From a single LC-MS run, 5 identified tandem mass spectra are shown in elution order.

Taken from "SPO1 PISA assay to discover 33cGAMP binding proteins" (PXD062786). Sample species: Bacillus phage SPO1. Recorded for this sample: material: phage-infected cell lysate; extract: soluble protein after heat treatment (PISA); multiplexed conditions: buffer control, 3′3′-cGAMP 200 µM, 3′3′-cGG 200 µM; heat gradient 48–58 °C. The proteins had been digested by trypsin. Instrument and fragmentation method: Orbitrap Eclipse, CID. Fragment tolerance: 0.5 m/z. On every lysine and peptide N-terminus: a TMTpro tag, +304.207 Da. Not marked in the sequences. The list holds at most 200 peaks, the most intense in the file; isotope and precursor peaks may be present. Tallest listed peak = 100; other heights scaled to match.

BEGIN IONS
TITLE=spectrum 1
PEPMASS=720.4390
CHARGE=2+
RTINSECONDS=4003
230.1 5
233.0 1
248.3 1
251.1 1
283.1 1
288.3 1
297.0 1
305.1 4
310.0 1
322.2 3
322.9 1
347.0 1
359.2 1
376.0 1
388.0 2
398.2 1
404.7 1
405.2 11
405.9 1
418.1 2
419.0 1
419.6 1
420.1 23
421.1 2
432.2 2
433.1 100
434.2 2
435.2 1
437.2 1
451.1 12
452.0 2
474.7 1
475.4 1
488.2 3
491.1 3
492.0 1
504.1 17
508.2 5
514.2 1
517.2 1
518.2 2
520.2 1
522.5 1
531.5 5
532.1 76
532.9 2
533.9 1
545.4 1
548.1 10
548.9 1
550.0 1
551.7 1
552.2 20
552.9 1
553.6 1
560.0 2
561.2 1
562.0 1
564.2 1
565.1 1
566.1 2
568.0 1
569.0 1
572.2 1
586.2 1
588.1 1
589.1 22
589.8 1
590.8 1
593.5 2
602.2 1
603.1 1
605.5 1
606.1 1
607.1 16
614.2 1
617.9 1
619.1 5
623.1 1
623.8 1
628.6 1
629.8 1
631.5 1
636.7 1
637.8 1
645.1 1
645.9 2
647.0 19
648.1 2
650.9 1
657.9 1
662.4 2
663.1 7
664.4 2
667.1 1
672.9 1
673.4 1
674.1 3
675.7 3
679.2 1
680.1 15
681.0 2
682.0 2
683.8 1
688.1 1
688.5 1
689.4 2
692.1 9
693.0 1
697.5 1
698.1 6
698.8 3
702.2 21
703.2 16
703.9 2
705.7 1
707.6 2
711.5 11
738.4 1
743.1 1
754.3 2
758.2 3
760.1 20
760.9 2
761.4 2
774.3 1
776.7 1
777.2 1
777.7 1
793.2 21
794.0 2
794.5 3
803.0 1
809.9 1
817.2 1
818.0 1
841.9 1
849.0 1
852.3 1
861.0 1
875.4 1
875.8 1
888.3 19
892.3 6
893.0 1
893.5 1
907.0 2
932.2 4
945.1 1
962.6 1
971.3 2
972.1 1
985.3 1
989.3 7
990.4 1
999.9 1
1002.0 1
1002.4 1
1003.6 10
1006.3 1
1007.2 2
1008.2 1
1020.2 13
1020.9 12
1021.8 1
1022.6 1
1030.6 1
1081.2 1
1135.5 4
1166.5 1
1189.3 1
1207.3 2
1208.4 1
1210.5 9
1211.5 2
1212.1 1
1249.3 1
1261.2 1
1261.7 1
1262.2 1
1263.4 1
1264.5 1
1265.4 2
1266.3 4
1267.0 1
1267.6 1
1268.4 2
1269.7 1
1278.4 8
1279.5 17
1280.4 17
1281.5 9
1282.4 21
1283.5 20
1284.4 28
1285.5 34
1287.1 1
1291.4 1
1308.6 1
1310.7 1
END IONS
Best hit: DQVLQTK (99%)
Modified residues: only the fixed ones; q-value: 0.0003
Peaks accounted for: 420.1 [b1], 421.1 [b1 iso1], 433.1 [y1-H2O], 434.2 [y1-H2O iso1], 451.1 [y1], 452.0 [y1 iso1], 548.1 [b2], 552.2 [y2], 619.1 [a3], 647.0 [b3], 648.1 [b3 iso1], 663.1 [y3-NH3], 680.1 [y3], 681.0 [y3 iso1], 711.5 [precursor-H2O^2], 760.1 [b4], 793.2 [y4], 888.3 [b5], 892.3 [y5], 971.3 [b6-H2O], 989.3 [b6], 990.4 [b6 iso1], 1020.2 [y6]

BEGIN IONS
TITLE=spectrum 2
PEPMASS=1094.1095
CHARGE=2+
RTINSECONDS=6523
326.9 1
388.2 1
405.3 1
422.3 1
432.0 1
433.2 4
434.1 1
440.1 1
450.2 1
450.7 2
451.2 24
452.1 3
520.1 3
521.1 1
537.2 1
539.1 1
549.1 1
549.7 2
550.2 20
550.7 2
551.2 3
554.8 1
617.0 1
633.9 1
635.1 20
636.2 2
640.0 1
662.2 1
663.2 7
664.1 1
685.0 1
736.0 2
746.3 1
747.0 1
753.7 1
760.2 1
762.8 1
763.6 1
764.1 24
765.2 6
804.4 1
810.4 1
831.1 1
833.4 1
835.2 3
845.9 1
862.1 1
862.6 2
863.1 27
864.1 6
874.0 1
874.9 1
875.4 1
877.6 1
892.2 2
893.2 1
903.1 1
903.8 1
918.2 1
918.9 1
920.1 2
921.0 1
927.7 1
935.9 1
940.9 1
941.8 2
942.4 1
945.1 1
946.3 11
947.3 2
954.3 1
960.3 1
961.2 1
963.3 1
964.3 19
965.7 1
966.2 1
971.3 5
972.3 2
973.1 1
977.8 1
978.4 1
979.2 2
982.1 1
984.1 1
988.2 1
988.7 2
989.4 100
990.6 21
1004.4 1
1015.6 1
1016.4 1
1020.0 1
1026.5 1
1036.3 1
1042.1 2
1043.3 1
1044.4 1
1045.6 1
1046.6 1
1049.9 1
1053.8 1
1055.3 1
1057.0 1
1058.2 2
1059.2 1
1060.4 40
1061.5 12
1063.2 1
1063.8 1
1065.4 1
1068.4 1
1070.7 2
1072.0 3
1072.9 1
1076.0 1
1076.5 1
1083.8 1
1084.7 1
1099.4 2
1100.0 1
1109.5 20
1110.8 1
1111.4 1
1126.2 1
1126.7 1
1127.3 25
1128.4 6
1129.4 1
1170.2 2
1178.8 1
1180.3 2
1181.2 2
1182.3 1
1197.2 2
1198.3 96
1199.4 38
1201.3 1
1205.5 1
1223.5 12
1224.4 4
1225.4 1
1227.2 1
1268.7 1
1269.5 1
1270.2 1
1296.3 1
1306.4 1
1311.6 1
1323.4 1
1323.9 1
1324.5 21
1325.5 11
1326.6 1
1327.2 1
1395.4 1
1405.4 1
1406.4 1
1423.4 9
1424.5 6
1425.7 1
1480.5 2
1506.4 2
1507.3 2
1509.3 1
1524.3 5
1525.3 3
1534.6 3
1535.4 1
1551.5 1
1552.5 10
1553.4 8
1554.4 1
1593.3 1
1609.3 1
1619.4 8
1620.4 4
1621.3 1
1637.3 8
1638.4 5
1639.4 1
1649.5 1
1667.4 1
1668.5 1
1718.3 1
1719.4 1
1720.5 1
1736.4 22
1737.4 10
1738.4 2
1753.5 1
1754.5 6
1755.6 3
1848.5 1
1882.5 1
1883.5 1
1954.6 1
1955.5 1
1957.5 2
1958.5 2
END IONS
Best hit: QSDEVTYAPQTIVK (99%)
Modified residues: only the fixed ones; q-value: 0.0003
Peaks accounted for: 451.2 [y1], 452.1 [y1 iso1], 520.1 [b2], 521.1 [b2 iso1], 550.2 [y2], 635.1 [b3], 636.2 [b3 iso1], 663.2 [y3], 664.1 [y3 iso1], 764.1 [b4 or y4], 835.2 [a5], 863.1 [b5], 864.1 [b5 iso1], 946.3 [b6-H2O], 964.3 [b6], 971.3 [y6-H2O], 989.4 [y6], 990.6 [y6 iso1], 1060.4 [y7], 1061.5 [y7 iso1], 1127.3 [b7], 1128.4 [b7 iso1], 1170.2 [a8], 1180.3 [b8-H2O], 1181.2 [b8-H2O iso1], 1198.3 [b8], 1199.4 [b8 iso1], 1223.5 [y8], 1224.4 [y8 iso1], 1324.5 [y9], 1325.5 [y9 iso1], 1423.4 [b10], 1424.5 [b10 iso1], 1524.3 [b11], 1525.3 [b11 iso1], 1534.6 [y11-H2O], 1535.4 [y11-H2O iso1], 1552.5 [y11], 1553.4 [y11 iso1], 1619.4 [b12-H2O], 1736.4 [b13], 1737.4 [b13 iso1]

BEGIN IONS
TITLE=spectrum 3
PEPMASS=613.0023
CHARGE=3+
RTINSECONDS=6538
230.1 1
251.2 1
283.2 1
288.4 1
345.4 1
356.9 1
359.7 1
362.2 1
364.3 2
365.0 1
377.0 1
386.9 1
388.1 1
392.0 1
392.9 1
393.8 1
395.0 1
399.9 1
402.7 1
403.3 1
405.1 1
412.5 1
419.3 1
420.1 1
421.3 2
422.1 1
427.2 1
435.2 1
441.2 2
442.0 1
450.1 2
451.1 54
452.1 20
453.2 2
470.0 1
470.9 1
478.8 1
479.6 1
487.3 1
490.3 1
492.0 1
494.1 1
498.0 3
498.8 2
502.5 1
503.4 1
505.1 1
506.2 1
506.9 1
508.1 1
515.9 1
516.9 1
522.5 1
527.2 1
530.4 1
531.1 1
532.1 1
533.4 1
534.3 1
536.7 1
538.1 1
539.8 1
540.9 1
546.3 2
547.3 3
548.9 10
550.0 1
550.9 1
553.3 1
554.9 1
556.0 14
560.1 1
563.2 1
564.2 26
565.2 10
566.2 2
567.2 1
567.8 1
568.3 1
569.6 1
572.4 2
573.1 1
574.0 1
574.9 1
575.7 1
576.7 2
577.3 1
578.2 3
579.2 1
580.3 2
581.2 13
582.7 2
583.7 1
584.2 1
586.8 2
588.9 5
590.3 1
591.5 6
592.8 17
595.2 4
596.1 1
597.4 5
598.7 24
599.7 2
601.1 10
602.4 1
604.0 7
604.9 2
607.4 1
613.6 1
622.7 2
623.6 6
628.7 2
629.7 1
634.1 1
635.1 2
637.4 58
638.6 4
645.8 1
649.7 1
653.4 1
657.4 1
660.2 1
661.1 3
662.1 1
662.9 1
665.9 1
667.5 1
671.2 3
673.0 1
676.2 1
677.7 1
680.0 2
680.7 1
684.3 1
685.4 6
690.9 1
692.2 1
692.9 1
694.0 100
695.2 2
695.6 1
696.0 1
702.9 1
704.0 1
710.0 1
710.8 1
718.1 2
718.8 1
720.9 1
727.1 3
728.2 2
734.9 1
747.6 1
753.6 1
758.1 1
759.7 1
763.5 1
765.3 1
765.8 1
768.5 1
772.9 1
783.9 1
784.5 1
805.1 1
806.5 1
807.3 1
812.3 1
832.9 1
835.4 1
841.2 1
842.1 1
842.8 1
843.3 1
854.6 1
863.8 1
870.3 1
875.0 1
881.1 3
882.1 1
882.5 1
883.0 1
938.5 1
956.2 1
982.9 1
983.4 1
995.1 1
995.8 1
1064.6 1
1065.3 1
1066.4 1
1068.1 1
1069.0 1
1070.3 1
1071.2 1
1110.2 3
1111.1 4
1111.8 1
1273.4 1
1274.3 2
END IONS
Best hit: NIEGYNDYIK (99%)
Modified residues: only the fixed ones; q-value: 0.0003
Peaks accounted for: 441.2 [b5^2], 451.1 [y1], 452.1 [y1 iso1], 498.0 [b6^2], 556.0 [b7^2], 564.2 [y2], 565.2 [y2 iso1], 588.9 [y7^2], 637.4 [b8^2], 661.1 [b3], 662.1 [b3 iso1], 694.0 [b9^2], 727.1 [y3], 728.2 [y3 iso1], 881.1 [b5], 882.1 [b5 iso1], 1110.2 [b7]

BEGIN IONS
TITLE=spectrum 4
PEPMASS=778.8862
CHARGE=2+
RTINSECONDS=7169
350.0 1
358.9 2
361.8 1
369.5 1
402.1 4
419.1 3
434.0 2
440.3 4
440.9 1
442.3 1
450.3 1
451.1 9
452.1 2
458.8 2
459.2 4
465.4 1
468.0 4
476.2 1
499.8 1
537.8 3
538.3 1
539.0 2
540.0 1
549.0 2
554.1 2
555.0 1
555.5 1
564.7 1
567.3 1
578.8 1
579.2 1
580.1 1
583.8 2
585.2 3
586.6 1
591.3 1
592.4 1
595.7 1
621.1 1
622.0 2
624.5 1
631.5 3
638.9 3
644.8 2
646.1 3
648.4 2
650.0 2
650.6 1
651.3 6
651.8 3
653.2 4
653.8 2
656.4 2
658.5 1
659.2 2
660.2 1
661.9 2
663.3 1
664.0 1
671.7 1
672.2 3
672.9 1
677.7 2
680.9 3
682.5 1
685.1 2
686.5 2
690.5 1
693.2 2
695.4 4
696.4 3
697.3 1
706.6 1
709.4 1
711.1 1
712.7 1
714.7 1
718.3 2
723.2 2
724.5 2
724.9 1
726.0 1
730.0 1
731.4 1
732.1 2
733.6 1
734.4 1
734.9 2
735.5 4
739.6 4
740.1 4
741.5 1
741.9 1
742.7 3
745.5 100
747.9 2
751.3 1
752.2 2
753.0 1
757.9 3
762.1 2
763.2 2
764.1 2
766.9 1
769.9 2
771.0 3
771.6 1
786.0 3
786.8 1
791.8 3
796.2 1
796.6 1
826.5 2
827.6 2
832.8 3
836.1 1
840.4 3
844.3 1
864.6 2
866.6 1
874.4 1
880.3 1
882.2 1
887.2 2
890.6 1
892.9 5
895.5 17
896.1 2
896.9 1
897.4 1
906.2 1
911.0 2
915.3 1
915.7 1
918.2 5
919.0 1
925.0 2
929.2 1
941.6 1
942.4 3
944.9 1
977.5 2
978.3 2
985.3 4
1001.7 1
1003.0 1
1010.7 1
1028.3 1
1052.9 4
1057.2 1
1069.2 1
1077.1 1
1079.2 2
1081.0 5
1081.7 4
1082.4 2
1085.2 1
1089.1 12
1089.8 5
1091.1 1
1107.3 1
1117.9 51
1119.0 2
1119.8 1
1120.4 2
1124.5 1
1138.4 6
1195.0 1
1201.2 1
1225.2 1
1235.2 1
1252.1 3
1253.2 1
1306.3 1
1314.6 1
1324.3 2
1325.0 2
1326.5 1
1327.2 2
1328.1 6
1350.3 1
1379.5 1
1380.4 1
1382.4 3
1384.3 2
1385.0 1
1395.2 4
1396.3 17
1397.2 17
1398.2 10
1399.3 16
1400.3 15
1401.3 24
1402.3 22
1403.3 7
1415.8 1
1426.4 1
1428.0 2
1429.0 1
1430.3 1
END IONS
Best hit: YSSEFYGPFR (90%)
Modified residues: only the fixed ones; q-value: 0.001
Peaks accounted for: 402.1 [y3-NH3], 419.1 [y3], 468.0 [b1], 622.0 [y5-NH3], 771.0 [b4], 786.0 [y6], 918.2 [b5], 919.0 [b5 iso1], 1089.1 [y9], 1138.4 [b7], 1382.4 [b9]

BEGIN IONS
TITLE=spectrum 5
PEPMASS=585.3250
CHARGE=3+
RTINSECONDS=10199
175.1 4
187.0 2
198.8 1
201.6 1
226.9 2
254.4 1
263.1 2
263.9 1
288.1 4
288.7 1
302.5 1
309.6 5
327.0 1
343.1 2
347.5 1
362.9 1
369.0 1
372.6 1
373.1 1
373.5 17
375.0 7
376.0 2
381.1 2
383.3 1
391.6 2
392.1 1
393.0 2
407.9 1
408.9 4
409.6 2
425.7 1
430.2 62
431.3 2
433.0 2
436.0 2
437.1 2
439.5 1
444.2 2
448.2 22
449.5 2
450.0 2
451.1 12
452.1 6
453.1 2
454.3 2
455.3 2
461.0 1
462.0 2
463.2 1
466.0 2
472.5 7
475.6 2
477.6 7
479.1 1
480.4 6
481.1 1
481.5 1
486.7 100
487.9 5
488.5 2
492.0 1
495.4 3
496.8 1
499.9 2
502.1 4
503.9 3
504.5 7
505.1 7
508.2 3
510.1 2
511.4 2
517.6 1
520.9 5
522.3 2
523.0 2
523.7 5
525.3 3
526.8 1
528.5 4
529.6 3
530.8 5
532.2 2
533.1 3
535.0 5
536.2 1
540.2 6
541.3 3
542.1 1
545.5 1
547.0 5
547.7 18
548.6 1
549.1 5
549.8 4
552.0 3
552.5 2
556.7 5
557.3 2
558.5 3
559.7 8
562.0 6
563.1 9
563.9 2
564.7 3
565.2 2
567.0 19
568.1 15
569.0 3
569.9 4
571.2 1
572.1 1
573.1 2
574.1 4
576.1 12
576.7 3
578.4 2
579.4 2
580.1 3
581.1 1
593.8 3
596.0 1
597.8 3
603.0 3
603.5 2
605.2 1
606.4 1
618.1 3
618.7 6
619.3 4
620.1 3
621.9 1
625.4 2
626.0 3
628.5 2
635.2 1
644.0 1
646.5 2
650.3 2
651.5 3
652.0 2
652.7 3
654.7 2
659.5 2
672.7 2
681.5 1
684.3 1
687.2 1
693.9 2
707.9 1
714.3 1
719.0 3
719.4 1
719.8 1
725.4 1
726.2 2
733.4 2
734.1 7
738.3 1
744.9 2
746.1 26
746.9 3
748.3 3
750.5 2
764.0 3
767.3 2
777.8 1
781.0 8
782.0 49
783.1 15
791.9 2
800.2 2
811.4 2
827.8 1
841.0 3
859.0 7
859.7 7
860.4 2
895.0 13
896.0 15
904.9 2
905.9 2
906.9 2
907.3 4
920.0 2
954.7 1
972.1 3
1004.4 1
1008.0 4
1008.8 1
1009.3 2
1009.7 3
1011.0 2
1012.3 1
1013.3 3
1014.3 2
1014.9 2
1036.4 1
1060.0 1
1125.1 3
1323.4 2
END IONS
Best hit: EIAQIIYDESLR (99%)
Modified residues: only the fixed ones; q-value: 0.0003
Peaks accounted for: 288.1 [y2], 373.5 [b4^2], 375.0 [y3], 376.0 [y3 iso1], 430.2 [b5^2], 448.2 [y7^2], 486.7 [b6^2], 547.0 [b2], 618.1 [b3], 746.1 [b4], 746.9 [b4 iso1], 782.0 [y6], 783.1 [y6 iso1], 895.0 [y7]